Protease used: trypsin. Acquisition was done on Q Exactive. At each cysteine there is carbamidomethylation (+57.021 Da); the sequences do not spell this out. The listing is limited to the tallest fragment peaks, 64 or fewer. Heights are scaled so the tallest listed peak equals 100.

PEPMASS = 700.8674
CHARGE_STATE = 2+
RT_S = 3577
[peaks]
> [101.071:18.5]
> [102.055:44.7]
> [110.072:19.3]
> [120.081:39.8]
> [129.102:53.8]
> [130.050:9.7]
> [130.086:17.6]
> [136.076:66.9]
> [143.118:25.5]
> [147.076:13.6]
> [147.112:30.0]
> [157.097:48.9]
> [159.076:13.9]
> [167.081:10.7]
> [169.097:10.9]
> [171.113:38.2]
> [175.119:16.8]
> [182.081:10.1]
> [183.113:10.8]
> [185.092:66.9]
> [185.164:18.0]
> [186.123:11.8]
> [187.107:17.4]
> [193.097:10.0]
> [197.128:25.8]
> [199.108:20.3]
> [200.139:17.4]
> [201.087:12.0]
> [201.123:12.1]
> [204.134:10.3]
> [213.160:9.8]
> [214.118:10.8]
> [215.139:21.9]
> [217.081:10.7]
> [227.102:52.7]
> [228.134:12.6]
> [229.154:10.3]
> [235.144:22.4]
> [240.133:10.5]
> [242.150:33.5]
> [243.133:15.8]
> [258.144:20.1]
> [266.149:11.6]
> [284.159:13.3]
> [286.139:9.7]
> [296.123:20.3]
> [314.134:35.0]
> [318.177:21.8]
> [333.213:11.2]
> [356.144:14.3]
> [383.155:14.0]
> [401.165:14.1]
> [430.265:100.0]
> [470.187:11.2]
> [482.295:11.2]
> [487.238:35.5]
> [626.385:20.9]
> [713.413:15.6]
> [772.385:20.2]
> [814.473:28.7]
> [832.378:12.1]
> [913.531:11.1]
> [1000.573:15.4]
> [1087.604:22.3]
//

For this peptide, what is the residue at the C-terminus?
Lysine, K.

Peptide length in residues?
Its length is 14 residues.

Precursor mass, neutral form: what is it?
Using (m/z − 1.00728) × 2, the mass is 1399.720 Da.

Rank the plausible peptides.
SPESSVTSPVPSVK
Assignment confidence: 99%

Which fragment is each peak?
  102.06 E immonium
  129.10 y1-H2O
  130.09 y1-NH3
  147.11 y1
  157.10 a2
  167.08 b2-H2O
  185.09 b2
  229.15 y2-NH3
  266.15 int(SPV-H2O)
  284.16 int(SPV)
  286.14 a3
  296.12 b3-H2O
  314.13 b3
  333.21 y3
  383.16 b4-H2O
  401.17 b4
  430.27 y4
  470.19 b5-H2O
  626.39 y6
  713.41 y7
  814.47 y8
  913.53 y9
  1000.57 y10
  1087.60 y11

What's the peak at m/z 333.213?
The peak at m/z 333.213 is assigned to y3, which represents the last 3 residues (SVK), charge 1+.

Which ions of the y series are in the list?
y1, y3, y4, y6, y7, y8, y9, y10 and y11.

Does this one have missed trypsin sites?
Zero missed sites.